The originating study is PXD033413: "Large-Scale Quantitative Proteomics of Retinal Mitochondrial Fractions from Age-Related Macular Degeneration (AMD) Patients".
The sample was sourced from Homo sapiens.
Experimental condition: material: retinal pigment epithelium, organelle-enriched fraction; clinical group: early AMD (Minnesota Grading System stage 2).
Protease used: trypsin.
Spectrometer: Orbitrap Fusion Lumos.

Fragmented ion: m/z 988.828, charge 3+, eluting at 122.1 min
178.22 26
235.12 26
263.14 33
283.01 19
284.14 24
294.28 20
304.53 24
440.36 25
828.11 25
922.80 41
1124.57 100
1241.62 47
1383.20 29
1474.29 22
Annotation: 1124.57 y20 2+, 1241.62 y22 2+, 1383.20 y24 2+
Likeliest peptide: AQPWPHPGQSQLFADLSREELTAVMR
Confidence: 60%